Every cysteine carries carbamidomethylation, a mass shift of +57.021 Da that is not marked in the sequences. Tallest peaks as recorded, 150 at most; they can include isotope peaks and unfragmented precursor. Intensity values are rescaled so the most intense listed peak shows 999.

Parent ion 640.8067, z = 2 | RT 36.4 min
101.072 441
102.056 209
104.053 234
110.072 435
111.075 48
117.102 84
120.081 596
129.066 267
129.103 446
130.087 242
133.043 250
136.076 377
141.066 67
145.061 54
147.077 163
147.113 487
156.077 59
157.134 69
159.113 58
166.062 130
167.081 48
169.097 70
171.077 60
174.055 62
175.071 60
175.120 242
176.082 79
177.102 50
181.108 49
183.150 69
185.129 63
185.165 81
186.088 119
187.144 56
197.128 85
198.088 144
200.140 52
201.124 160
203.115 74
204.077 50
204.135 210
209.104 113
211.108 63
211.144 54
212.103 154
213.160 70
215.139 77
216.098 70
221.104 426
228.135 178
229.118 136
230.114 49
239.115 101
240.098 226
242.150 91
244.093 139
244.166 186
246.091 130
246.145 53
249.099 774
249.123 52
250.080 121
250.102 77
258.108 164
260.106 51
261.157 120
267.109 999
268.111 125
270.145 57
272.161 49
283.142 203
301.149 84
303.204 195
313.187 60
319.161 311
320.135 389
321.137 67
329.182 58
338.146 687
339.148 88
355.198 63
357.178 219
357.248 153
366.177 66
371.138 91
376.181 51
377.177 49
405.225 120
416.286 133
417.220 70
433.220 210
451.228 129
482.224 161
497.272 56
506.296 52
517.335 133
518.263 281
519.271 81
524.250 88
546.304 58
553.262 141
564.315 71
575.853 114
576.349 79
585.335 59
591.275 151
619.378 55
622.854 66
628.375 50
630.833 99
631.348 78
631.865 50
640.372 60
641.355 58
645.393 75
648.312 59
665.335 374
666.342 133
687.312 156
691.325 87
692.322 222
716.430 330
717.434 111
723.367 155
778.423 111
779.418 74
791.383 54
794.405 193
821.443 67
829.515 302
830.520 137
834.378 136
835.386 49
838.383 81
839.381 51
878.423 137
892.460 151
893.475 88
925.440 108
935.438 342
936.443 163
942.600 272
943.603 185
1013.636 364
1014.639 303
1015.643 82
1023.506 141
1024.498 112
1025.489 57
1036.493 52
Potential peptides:
1. EQMNLFTNQR: very high, 99%
Modifications: none | Chemical formula: C53H85N17O18S | Monoisotopic mass: 1279.5979 Da | Matched intensity: 16% | Bonds covered: 7 of 9 | Measured neutral mass: 1279.599 Da | Order not shown by the fragments: E1-Q2, N8-Q9
Peak assignments: [(120.081, "imm(F)"), (101.072, "imm(Q)"), (665.335, "y5"), (518.263, "y4"), (175.120, "y1"), (104.053, "imm(M)"), (240.098, "b2-18"), (102.056, "a1"), (258.108, "b2"), (892.460, "y7"), (1023.506, "y8"), (666.342, "y5 iso1"), (778.423, "y6"), (371.138, "b3-18"), (519.271, "y4 iso1"), (417.220, "y3"), (648.312, "y5-17"), (230.114, "a2")]
Probable second peptide in the scan: EHALLAQTLGVK/2 at m/z 640.37, with y1 147.113, b2 267.109, y3 303.204, b3 338.146, y4 416.286, b4 451.228, y5 517.335, b5 564.315, y6 645.393, y7 716.430, y8 829.515, y9 942.600, y10 1013.636

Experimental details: Protein digestion was performed with trypsin. Fragmentation technique: HCD.